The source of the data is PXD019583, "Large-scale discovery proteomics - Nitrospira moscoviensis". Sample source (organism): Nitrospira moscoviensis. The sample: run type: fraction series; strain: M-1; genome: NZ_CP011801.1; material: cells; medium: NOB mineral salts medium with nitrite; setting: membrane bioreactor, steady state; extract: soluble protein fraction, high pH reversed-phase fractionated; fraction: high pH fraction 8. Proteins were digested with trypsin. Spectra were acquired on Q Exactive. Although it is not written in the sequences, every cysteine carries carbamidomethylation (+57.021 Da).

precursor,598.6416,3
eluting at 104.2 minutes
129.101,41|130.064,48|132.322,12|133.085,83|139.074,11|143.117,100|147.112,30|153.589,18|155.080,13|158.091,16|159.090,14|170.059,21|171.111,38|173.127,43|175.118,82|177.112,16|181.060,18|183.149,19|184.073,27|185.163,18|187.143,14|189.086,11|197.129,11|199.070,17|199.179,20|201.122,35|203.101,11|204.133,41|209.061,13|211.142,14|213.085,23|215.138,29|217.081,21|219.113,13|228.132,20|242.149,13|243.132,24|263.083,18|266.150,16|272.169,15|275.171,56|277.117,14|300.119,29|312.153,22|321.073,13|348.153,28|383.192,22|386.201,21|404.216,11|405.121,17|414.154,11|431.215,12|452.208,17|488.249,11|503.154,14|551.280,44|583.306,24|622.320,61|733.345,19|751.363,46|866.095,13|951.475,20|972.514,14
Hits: {"GLTESLIESLEAFEAGK": "99%"}
Modifications: none
Calculated monoisotopic mass: 1792.9095 Da
Cleavages seen: 9 of 16
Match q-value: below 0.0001
Residues the ladder does not order: G1-L2, T3-E8, S9-L10
Peak identities:
129.101,41 (y1-H2O)|130.064,48 (n/a)|132.322,12 (n/a)|133.085,83 (n/a)|139.074,11 (n/a)|143.117,100 (a2)|147.112,30 (y1)|153.589,18 (n/a)|155.080,13 (n/a)|158.091,16 (n/a)|159.090,14 (n/a)|170.059,21 (n/a)|171.111,38 (b2)|173.127,43 (n/a)|175.118,82 (n/a)|177.112,16 (n/a)|181.060,18 (n/a)|183.149,19 (n/a)|184.073,27 (n/a)|185.163,18 (n/a)|187.143,14 (n/a)|189.086,11 (n/a)|197.129,11 (n/a)|199.070,17 (n/a)|199.179,20 (n/a)|201.122,35 (n/a)|203.101,11 (n/a)|204.133,41 (y2)|209.061,13 (n/a)|211.142,14 (n/a)|213.085,23 (n/a)|215.138,29 (n/a)|217.081,21 (n/a)|219.113,13 (n/a)|228.132,20 (n/a)|242.149,13 (n/a)|243.132,24 (n/a)|263.083,18 (n/a)|266.150,16 (n/a)|272.169,15 (n/a)|275.171,56 (y3)|277.117,14 (n/a)|300.119,29 (n/a)|312.153,22 (n/a)|321.073,13 (n/a)|348.153,28 (EAF internal)|383.192,22 (b4-H2O)|386.201,21 (y4-H2O)|404.216,11 (y4)|405.121,17 (n/a)|414.154,11 (n/a)|431.215,12 (LTES internal)|452.208,17 (n/a)|488.249,11 (n/a)|503.154,14 (n/a)|551.280,44 (y5)|583.306,24 (b6-H2O)|622.320,61 (y6)|733.345,19 (y7-H2O)|751.363,46 (y7)|866.095,13 (n/a)|951.475,20 (y9)|972.514,14 (n/a)